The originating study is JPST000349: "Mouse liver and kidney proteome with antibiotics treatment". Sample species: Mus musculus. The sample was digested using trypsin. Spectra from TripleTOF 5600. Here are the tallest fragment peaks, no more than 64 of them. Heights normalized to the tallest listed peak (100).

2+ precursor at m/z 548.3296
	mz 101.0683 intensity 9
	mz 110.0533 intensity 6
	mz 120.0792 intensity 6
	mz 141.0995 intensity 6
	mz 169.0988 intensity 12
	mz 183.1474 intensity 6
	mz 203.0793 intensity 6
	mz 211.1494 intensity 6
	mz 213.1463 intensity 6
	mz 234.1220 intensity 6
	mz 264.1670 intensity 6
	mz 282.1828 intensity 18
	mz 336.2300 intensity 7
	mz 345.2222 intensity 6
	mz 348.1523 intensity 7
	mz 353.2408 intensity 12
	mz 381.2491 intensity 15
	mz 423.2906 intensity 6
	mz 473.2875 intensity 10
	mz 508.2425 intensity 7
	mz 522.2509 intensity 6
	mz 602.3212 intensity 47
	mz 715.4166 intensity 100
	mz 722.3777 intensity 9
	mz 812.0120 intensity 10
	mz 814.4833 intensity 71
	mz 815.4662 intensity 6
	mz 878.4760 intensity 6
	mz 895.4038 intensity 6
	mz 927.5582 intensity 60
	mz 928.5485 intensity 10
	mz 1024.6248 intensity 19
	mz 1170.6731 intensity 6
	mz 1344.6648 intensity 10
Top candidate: APLVLEQGLR
Posterior probability: 0.99
Modified residues: none
Formula: C49H86N14O14
Theoretical neutral mass: 1094.6448 Da
Error: -0.1 ppm
Backbone bonds with an ion: 7 of 9
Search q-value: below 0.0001
Protein match: Hydroxymethylglutaryl-CoA synthase, mitochondrial (Hmgcs2, P54869)
Taxon: Mus musculus
Residues whose order the peaks leave open: G8-R10
Assigned peaks: 345.22 [y3], 473.29 [y4], 602.32 [y5], 715.42 [y6], 814.48 [y7], 927.56 [y8], 1024.62 [y9], 169.10 [b2], 282.18 [b3], 381.25 [b4], 264.17 [b3-H2O], 141.10 [a2]